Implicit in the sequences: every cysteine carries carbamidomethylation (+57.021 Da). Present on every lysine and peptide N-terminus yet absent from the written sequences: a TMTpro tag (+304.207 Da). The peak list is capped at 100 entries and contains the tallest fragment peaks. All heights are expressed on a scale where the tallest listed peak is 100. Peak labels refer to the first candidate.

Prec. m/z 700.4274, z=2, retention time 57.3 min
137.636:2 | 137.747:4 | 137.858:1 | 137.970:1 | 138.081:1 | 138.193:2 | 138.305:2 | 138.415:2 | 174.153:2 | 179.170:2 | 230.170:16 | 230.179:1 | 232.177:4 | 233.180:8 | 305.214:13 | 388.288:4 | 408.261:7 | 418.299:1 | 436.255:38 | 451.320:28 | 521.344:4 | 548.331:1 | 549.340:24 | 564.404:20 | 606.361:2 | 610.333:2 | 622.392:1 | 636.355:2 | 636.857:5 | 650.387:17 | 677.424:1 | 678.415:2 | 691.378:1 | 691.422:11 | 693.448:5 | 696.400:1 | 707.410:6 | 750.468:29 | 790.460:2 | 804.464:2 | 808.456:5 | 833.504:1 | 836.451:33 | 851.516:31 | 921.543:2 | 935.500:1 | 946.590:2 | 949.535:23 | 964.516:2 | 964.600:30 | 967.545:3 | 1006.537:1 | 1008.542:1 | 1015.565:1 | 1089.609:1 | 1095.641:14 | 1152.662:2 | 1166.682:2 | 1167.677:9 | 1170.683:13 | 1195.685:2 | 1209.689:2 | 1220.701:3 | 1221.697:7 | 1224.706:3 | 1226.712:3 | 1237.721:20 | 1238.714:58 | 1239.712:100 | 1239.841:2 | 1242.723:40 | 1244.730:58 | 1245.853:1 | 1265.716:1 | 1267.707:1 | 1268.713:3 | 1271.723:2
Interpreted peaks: 451.320 -> y1, 564.404 -> y2, 693.448 -> y3, 750.468 -> y4, 851.516 -> y5, 964.600 -> y6, 436.255 -> b1, 549.340 -> b2, 650.387 -> b3, 707.410 -> b4, 836.451 -> b5, 949.535 -> b6, 833.504 -> y5-H2O, 946.590 -> y6-H2O, 408.261 -> a1, 521.344 -> a2, 622.392 -> a3, 808.456 -> a5, 921.543 -> a6, 691.422 -> precursor-H2O++, 305.214 -> tag ion
Assignment: MLTGELK [99%]
Chemical formula: C50[13C]14H112N10[15N]4O17S
Precursor error: +0.1 ppm
Matched intensity: 43%
Protein's organism: Mus musculus
Measured neutral mass: 1398.840 Da
Stretches of unproven order: none

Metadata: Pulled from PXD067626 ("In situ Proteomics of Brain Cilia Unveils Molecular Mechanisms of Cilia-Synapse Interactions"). The sample under study is from Mus musculus. Recorded for this sample: extract: streptavidin-enriched biotinylated proteins; fraction: fraction 8. Cleavage enzyme: trypsin. Method used for fragmentation: HCD.